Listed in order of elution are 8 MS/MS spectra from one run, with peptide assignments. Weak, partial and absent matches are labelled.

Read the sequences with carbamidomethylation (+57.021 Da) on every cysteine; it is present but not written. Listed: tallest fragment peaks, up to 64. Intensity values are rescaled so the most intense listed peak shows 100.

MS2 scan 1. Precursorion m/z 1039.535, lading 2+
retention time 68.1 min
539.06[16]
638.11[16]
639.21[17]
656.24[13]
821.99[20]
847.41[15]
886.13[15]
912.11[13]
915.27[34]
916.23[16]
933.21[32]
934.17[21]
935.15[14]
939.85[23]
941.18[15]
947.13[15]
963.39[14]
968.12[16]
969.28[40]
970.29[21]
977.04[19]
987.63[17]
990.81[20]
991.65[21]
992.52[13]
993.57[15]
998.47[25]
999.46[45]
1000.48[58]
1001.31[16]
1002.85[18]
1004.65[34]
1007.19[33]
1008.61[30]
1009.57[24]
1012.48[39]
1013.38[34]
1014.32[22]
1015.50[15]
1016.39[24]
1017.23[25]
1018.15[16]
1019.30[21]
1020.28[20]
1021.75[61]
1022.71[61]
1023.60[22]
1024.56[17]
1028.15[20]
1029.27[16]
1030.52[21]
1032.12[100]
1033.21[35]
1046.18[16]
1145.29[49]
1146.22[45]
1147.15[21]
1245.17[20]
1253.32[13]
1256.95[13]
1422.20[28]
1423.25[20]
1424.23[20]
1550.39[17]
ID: TVVSGLVNYIPLEEM(+15.99)QNR - 0.85
Modified residues: oxidation on M15 | Intensity explained: 23% | Bonds covered: 4 of 17 | Observed mass: 2077.055 Da
Assignments:
539.06[16] <b6-H2O>
638.11[16] <b7-H2O>
639.21[17] <n/a>
656.24[13] <b7>
821.99[20] <y6>
847.41[15] <n/a>
886.13[15] <n/a>
912.11[13] <n/a>
915.27[34] <b9-H2O>
916.23[16] <n/a>
933.21[32] <b9>
934.17[21] <b9 isotope>
935.15[14] <n/a>
939.85[23] <n/a>
941.18[15] <n/a>
947.13[15] <n/a>
963.39[14] <n/a>
968.12[16] <n/a>
969.28[40] <n/a>
970.29[21] <n/a>
977.04[19] <n/a>
987.63[17] <n/a>
990.81[20] <n/a>
991.65[21] <n/a>
992.52[13] <n/a>
993.57[15] <n/a>
998.47[25] <n/a>
999.46[45] <n/a>
1000.48[58] <n/a>
1001.31[16] <n/a>
1002.85[18] <n/a>
1004.65[34] <n/a>
1007.19[33] <n/a>
1008.61[30] <n/a>
1009.57[24] <n/a>
1012.48[39] <n/a>
1013.38[34] <n/a>
1014.32[22] <n/a>
1015.50[15] <n/a>
1016.39[24] <n/a>
1017.23[25] <n/a>
1018.15[16] <n/a>
1019.30[21] <n/a>
1020.28[20] <n/a>
1021.75[61] <n/a>
1022.71[61] <n/a>
1023.60[22] <n/a>
1024.56[17] <n/a>
1028.15[20] <n/a>
1029.27[16] <n/a>
1030.52[21] <precursor-H2O++>
1032.12[100] <y8>
1033.21[35] <y8 isotope>
1046.18[16] <b10>
1145.29[49] <y9>
1146.22[45] <n/a>
1147.15[21] <n/a>
1245.17[20] <n/a>
1253.32[13] <n/a>
1256.95[13] <n/a>
1422.20[28] <n/a>
1423.25[20] <n/a>
1424.23[20] <n/a>
1550.39[17] <n/a>

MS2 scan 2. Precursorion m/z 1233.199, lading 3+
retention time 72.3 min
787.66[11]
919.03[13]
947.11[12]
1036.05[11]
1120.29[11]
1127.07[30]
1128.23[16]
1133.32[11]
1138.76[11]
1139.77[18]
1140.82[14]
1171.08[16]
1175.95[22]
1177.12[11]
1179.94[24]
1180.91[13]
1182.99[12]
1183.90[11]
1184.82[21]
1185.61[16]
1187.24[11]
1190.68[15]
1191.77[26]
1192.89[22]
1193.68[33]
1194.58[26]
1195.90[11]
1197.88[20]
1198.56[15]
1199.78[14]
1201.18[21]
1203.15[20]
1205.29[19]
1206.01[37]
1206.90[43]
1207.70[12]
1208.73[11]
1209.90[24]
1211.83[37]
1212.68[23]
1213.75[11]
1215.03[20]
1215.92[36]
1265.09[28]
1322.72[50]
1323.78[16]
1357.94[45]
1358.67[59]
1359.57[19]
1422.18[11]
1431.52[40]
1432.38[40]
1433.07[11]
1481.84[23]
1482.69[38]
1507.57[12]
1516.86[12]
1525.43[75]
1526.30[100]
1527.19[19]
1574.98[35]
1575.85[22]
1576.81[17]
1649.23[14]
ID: ATGATM(+15.99)VSTFADM(+15.99)EGEETFDSSFLGHADEVVEER - 0.90
Modified residues: oxidation on M6 and oxidation on M13 | Intensity explained: 21% | Bonds covered: 8 of 33 | Observed mass: 3696.575 Da
Assignments:
787.66[11] <n/a>
919.03[13] <y16++>
947.11[12] <n/a>
1036.05[11] <n/a>
1120.29[11] <n/a>
1127.07[30] <y20++>
1128.23[16] <n/a>
1133.32[11] <y30+++>
1138.76[11] <n/a>
1139.77[18] <n/a>
1140.82[14] <n/a>
1171.08[16] <n/a>
1175.95[22] <n/a>
1177.12[11] <n/a>
1179.94[24] <n/a>
1180.91[13] <n/a>
1182.99[12] <n/a>
1183.90[11] <n/a>
1184.82[21] <n/a>
1185.61[16] <n/a>
1187.24[11] <n/a>
1190.68[15] <n/a>
1191.77[26] <y21++>
1192.89[22] <n/a>
1193.68[33] <n/a>
1194.58[26] <n/a>
1195.90[11] <n/a>
1197.88[20] <n/a>
1198.56[15] <n/a>
1199.78[14] <n/a>
1201.18[21] <n/a>
1203.15[20] <n/a>
1205.29[19] <n/a>
1206.01[37] <n/a>
1206.90[43] <n/a>
1207.70[12] <n/a>
1208.73[11] <n/a>
1209.90[24] <n/a>
1211.83[37] <n/a>
1212.68[23] <n/a>
1213.75[11] <n/a>
1215.03[20] <n/a>
1215.92[36] <n/a>
1265.09[28] <y22++>
1322.72[50] <y23++>
1323.78[16] <n/a>
1357.94[45] <y24++>
1358.67[59] <n/a>
1359.57[19] <n/a>
1422.18[11] <n/a>
1431.52[40] <y25++>
1432.38[40] <n/a>
1433.07[11] <n/a>
1481.84[23] <n/a>
1482.69[38] <n/a>
1507.57[12] <n/a>
1516.86[12] <n/a>
1525.43[75] <y27++ or b29-H2O++>
1526.30[100] <n/a>
1527.19[19] <n/a>
1574.98[35] <n/a>
1575.85[22] <n/a>
1576.81[17] <n/a>
1649.23[14] <n/a>

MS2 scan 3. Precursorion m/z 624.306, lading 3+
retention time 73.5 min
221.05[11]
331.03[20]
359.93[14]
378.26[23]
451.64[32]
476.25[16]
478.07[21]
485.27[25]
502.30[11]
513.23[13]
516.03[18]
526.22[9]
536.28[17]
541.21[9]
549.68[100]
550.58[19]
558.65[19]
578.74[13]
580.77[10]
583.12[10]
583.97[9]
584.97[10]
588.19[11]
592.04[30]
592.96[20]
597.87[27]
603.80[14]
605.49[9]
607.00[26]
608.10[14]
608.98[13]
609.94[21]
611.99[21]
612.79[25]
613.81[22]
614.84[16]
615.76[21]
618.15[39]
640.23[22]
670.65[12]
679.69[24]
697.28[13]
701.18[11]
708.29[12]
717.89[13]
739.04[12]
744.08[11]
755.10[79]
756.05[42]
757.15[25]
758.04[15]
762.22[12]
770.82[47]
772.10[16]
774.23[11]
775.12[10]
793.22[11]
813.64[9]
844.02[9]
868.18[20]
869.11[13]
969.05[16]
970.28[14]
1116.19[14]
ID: IPVNWEETFYNFPSK - 0.99
Modified residues: none | Intensity explained: 43% | Bonds covered: 6 of 14 | Observed mass: 1869.896 Da
Assignments:
221.05[11] <n/a>
331.03[20] <y3>
359.93[14] <n/a>
378.26[23] <n/a>
451.64[32] <y7++>
476.25[16] <n/a>
478.07[21] <y4>
485.27[25] <b8++>
502.30[11] <y8++>
513.23[13] <n/a>
516.03[18] <n/a>
526.22[9] <n/a>
536.28[17] <n/a>
541.21[9] <n/a>
549.68[100] <b9-H2O++>
550.58[19] <n/a>
558.65[19] <b9++>
578.74[13] <n/a>
580.77[10] <n/a>
583.12[10] <n/a>
583.97[9] <n/a>
584.97[10] <n/a>
588.19[11] <n/a>
592.04[30] <y5>
592.96[20] <n/a>
597.87[27] <n/a>
603.80[14] <n/a>
605.49[9] <n/a>
607.00[26] <n/a>
608.10[14] <n/a>
608.98[13] <n/a>
609.94[21] <n/a>
611.99[21] <n/a>
612.79[25] <n/a>
613.81[22] <n/a>
614.84[16] <n/a>
615.76[21] <n/a>
618.15[39] <precursor-H2O+++>
640.23[22] <b10++>
670.65[12] <n/a>
679.69[24] <n/a>
697.28[13] <b11++>
701.18[11] <n/a>
708.29[12] <n/a>
717.89[13] <n/a>
739.04[12] <n/a>
744.08[11] <n/a>
755.10[79] <y6>
756.05[42] <y6 isotope>
757.15[25] <n/a>
758.04[15] <n/a>
762.22[12] <n/a>
770.82[47] <b12++>
772.10[16] <n/a>
774.23[11] <n/a>
775.12[10] <n/a>
793.22[11] <n/a>
813.64[9] <n/a>
844.02[9] <n/a>
868.18[20] <b7>
869.11[13] <b7 isotope>
969.05[16] <n/a>
970.28[14] <n/a>
1116.19[14] <n/a>

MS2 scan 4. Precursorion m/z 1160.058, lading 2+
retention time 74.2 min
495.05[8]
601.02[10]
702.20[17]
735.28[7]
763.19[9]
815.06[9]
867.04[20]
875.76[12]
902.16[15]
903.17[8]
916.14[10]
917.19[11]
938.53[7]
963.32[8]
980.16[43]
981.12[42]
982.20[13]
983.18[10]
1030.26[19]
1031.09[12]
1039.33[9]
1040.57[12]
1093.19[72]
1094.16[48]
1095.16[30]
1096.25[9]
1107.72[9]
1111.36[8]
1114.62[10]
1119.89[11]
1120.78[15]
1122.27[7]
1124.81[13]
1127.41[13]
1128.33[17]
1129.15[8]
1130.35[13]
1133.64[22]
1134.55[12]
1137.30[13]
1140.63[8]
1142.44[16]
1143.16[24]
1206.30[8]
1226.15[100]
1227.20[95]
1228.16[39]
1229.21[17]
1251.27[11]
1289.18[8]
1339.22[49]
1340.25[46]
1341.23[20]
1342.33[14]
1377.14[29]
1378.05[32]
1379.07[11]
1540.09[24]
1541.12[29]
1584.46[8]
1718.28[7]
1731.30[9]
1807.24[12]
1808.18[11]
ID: LAMQEFM(+15.99)ILPVGASSFSEAM(+15.99)K - 0.65; else LAM(+15.99)QEFMILPVGASSFSEAM(+15.99)K - 0.25
Localization is not certain.
Observed mass: 2318.101 Da
Assignments for the leading candidate:
495.05[8] <n/a>
601.02[10] <n/a>
702.20[17] <b6-H2O>
735.28[7] <n/a>
763.19[9] <n/a>
815.06[9] <y7>
867.04[20] <b7>
875.76[12] <n/a>
902.16[15] <y8>
903.17[8] <y8 isotope>
916.14[10] <n/a>
917.19[11] <n/a>
938.53[7] <y17++>
963.32[8] <b8-NH3>
980.16[43] <b8>
981.12[42] <n/a>
982.20[13] <n/a>
983.18[10] <n/a>
1030.26[19] <y10>
1031.09[12] <y10 isotope>
1039.33[9] <n/a>
1040.57[12] <n/a>
1093.19[72] <b9>
1094.16[48] <b9 isotope>
1095.16[30] <n/a>
1096.25[9] <n/a>
1107.72[9] <n/a>
1111.36[8] <y11-H2O>
1114.62[10] <n/a>
1119.89[11] <n/a>
1120.78[15] <n/a>
1122.27[7] <n/a>
1124.81[13] <n/a>
1127.41[13] <n/a>
1128.33[17] <n/a>
1129.15[8] <n/a>
1130.35[13] <n/a>
1133.64[22] <n/a>
1134.55[12] <n/a>
1137.30[13] <n/a>
1140.63[8] <n/a>
1142.44[16] <n/a>
1143.16[24] <n/a>
1206.30[8] <n/a>
1226.15[100] <y12>
1227.20[95] <y12 isotope>
1228.16[39] <n/a>
1229.21[17] <n/a>
1251.27[11] <n/a>
1289.18[8] <b11>
1339.22[49] <y13>
1340.25[46] <y13 isotope>
1341.23[20] <n/a>
1342.33[14] <n/a>
1377.14[29] <n/a>
1378.05[32] <n/a>
1379.07[11] <n/a>
1540.09[24] <n/a>
1541.12[29] <n/a>
1584.46[8] <n/a>
1718.28[7] <n/a>
1731.30[9] <n/a>
1807.24[12] <n/a>
1808.18[11] <n/a>

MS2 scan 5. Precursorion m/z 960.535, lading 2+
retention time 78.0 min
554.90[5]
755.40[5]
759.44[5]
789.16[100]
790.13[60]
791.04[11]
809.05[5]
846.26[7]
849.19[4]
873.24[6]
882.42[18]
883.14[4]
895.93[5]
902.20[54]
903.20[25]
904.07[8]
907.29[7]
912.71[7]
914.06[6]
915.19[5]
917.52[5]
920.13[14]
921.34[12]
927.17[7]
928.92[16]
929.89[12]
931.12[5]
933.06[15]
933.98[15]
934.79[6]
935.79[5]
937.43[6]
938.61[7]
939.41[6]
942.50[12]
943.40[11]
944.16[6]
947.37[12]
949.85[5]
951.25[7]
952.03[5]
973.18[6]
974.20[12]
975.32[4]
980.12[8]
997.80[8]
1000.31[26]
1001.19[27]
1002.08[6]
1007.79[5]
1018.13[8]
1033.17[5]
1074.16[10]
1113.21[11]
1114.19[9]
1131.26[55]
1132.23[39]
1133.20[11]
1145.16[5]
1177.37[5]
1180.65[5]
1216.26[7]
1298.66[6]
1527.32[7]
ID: YAVVSAIAATAIPSLVM(+15.99)AR - 0.90
Modified residues: oxidation on M17 | Intensity explained: 52% | Bonds covered: 4 of 18 | Observed mass: 1919.055 Da
Assignments:
554.90[5] <n/a>
755.40[5] <n/a>
759.44[5] <n/a>
789.16[100] <y7>
790.13[60] <y7 isotope>
791.04[11] <n/a>
809.05[5] <n/a>
846.26[7] <b9>
849.19[4] <n/a>
873.24[6] <n/a>
882.42[18] <n/a>
883.14[4] <n/a>
895.93[5] <n/a>
902.20[54] <y8>
903.20[25] <y8 isotope>
904.07[8] <n/a>
907.29[7] <n/a>
912.71[7] <n/a>
914.06[6] <n/a>
915.19[5] <n/a>
917.52[5] <n/a>
920.13[14] <n/a>
921.34[12] <n/a>
927.17[7] <n/a>
928.92[16] <n/a>
929.89[12] <n/a>
931.12[5] <n/a>
933.06[15] <n/a>
933.98[15] <n/a>
934.79[6] <n/a>
935.79[5] <n/a>
937.43[6] <n/a>
938.61[7] <n/a>
939.41[6] <n/a>
942.50[12] <n/a>
943.40[11] <n/a>
944.16[6] <n/a>
947.37[12] <b10>
949.85[5] <n/a>
951.25[7] <precursor-H2O++>
952.03[5] <n/a>
973.18[6] <y9>
974.20[12] <n/a>
975.32[4] <n/a>
980.12[8] <n/a>
997.80[8] <n/a>
1000.31[26] <b11-H2O>
1001.19[27] <n/a>
1002.08[6] <n/a>
1007.79[5] <n/a>
1018.13[8] <b11>
1033.17[5] <n/a>
1074.16[10] <y10>
1113.21[11] <b12-H2O>
1114.19[9] <b12-H2O isotope>
1131.26[55] <b12>
1132.23[39] <b12 isotope>
1133.20[11] <n/a>
1145.16[5] <n/a>
1177.37[5] <n/a>
1180.65[5] <n/a>
1216.26[7] <n/a>
1298.66[6] <n/a>
1527.32[7] <n/a>

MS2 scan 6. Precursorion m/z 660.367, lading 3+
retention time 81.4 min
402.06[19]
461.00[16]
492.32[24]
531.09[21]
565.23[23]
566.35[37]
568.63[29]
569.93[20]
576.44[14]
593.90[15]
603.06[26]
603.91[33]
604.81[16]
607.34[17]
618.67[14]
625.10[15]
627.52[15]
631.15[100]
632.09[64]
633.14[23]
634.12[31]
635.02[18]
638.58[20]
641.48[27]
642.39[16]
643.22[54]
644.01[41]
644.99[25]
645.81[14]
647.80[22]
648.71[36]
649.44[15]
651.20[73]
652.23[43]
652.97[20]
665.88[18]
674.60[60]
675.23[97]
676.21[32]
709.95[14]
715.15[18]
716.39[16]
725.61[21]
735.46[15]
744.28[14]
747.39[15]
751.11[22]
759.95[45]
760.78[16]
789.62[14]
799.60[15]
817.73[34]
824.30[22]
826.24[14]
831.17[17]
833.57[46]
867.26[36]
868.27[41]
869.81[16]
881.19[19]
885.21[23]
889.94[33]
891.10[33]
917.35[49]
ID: AELFGIPGVTYSLTQGVVK - 0.90
Modified residues: none | Intensity explained: 28% | Bonds covered: 9 of 18 | Observed mass: 1978.079 Da
Assignments:
402.06[19] <n/a>
461.00[16] <n/a>
492.32[24] <n/a>
531.09[21] <n/a>
565.23[23] <n/a>
566.35[37] <n/a>
568.63[29] <n/a>
569.93[20] <n/a>
576.44[14] <n/a>
593.90[15] <n/a>
603.06[26] <n/a>
603.91[33] <n/a>
604.81[16] <n/a>
607.34[17] <n/a>
618.67[14] <b12++>
625.10[15] <n/a>
627.52[15] <n/a>
631.15[100] <y6 or b6>
632.09[64] <n/a>
633.14[23] <n/a>
634.12[31] <n/a>
635.02[18] <n/a>
638.58[20] <n/a>
641.48[27] <n/a>
642.39[16] <n/a>
643.22[54] <n/a>
644.01[41] <n/a>
644.99[25] <n/a>
645.81[14] <n/a>
647.80[22] <n/a>
648.71[36] <n/a>
649.44[15] <n/a>
651.20[73] <n/a>
652.23[43] <n/a>
652.97[20] <n/a>
665.88[18] <n/a>
674.60[60] <n/a>
675.23[97] <y13++ or b13++>
676.21[32] <n/a>
709.95[14] <n/a>
715.15[18] <n/a>
716.39[16] <n/a>
725.61[21] <b14++>
735.46[15] <n/a>
744.28[14] <y7>
747.39[15] <n/a>
751.11[22] <n/a>
759.95[45] <y15++>
760.78[16] <n/a>
789.62[14] <b15++>
799.60[15] <n/a>
817.73[34] <b16++>
824.30[22] <n/a>
826.24[14] <n/a>
831.17[17] <n/a>
833.57[46] <y16++>
867.26[36] <b17++>
868.27[41] <n/a>
869.81[16] <n/a>
881.19[19] <n/a>
885.21[23] <n/a>
889.94[33] <y17++>
891.10[33] <n/a>
917.35[49] <b18++>

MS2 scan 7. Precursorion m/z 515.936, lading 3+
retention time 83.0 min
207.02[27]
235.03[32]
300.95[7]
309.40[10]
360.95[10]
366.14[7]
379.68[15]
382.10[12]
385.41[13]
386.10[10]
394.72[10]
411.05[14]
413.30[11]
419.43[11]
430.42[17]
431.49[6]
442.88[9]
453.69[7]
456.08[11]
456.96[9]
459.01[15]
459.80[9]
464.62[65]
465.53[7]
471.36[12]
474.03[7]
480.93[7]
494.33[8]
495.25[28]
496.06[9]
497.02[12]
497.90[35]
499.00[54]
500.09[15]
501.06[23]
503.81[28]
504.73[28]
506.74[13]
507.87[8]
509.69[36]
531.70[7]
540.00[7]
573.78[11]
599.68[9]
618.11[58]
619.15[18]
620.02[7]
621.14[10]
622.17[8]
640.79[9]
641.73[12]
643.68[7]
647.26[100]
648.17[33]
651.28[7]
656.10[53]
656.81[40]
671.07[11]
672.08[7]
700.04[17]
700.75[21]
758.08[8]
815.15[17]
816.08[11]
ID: SFFSAFAGLTEQIK - 0.95
Modified residues: none | Intensity explained: 37% | Bonds covered: 8 of 13 | Observed mass: 1544.786 Da
Assignments:
207.02[27] <a2>
235.03[32] <b2>
300.95[7] <n/a>
309.40[10] <n/a>
360.95[10] <n/a>
366.14[7] <y6++>
379.68[15] <b7++>
382.10[12] <b3>
385.41[13] <n/a>
386.10[10] <n/a>
394.72[10] <y7++>
411.05[14] <n/a>
413.30[11] <n/a>
419.43[11] <n/a>
430.42[17] <y8++>
431.49[6] <n/a>
442.88[9] <n/a>
453.69[7] <n/a>
456.08[11] <n/a>
456.96[9] <n/a>
459.01[15] <n/a>
459.80[9] <n/a>
464.62[65] <b9++>
465.53[7] <n/a>
471.36[12] <n/a>
474.03[7] <n/a>
480.93[7] <n/a>
494.33[8] <n/a>
495.25[28] <n/a>
496.06[9] <n/a>
497.02[12] <n/a>
497.90[35] <n/a>
499.00[54] <n/a>
500.09[15] <n/a>
501.06[23] <n/a>
503.81[28] <y9++>
504.73[28] <n/a>
506.74[13] <n/a>
507.87[8] <n/a>
509.69[36] <precursor-H2O+++>
531.70[7] <n/a>
540.00[7] <b5>
573.78[11] <n/a>
599.68[9] <n/a>
618.11[58] <y5>
619.15[18] <y5 isotope>
620.02[7] <n/a>
621.14[10] <n/a>
622.17[8] <n/a>
640.79[9] <n/a>
641.73[12] <n/a>
643.68[7] <b12++>
647.26[100] <n/a>
648.17[33] <n/a>
651.28[7] <n/a>
656.10[53] <y12++>
656.81[40] <n/a>
671.07[11] <n/a>
672.08[7] <n/a>
700.04[17] <n/a>
700.75[21] <n/a>
758.08[8] <b7>
815.15[17] <b8>
816.08[11] <b8 isotope>

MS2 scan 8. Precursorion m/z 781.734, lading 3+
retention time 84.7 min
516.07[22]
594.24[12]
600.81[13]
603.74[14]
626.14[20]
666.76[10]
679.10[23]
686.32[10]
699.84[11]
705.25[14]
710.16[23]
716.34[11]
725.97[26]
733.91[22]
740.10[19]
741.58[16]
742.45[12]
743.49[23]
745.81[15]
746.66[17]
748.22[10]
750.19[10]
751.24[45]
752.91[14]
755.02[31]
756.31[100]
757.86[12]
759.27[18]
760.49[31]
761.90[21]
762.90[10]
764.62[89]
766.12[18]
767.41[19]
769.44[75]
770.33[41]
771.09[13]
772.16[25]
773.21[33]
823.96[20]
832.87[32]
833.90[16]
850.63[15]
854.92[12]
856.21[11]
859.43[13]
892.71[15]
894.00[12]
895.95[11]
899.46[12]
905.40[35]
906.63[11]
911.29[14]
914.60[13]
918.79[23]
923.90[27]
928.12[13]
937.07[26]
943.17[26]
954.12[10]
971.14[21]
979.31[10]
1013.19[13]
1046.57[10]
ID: YEGEFPSAVLGATQLTYLDLR - 0.90
Modified residues: none | Intensity explained: 14% | Bonds covered: 4 of 20 | Observed mass: 2342.180 Da
Assignments:
516.07[22] <y4>
594.24[12] <n/a>
600.81[13] <n/a>
603.74[14] <n/a>
626.14[20] <b5 or y11++>
666.76[10] <n/a>
679.10[23] <y5>
686.32[10] <n/a>
699.84[11] <n/a>
705.25[14] <n/a>
710.16[23] <n/a>
716.34[11] <n/a>
725.97[26] <n/a>
733.91[22] <n/a>
740.10[19] <n/a>
741.58[16] <n/a>
742.45[12] <n/a>
743.49[23] <n/a>
745.81[15] <n/a>
746.66[17] <n/a>
748.22[10] <n/a>
750.19[10] <n/a>
751.24[45] <n/a>
752.91[14] <n/a>
755.02[31] <n/a>
756.31[100] <n/a>
757.86[12] <n/a>
759.27[18] <n/a>
760.49[31] <n/a>
761.90[21] <n/a>
762.90[10] <n/a>
764.62[89] <n/a>
766.12[18] <n/a>
767.41[19] <y14++>
769.44[75] <n/a>
770.33[41] <n/a>
771.09[13] <n/a>
772.16[25] <n/a>
773.21[33] <b15-H2O++>
823.96[20] <n/a>
832.87[32] <b16++>
833.90[16] <n/a>
850.63[15] <n/a>
854.92[12] <n/a>
856.21[11] <n/a>
859.43[13] <y16++>
892.71[15] <n/a>
894.00[12] <n/a>
895.95[11] <n/a>
899.46[12] <n/a>
905.40[35] <b17-H2O++>
906.63[11] <n/a>
911.29[14] <n/a>
914.60[13] <n/a>
918.79[23] <n/a>
923.90[27] <n/a>
928.12[13] <n/a>
937.07[26] <n/a>
943.17[26] <n/a>
954.12[10] <n/a>
971.14[21] <n/a>
979.31[10] <n/a>
1013.19[13] <n/a>
1046.57[10] <n/a>

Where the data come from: Enzymatic digestion was performed using trypsin. Fragmented using CID. MS2 resolution: low (0.5 m/z tolerance).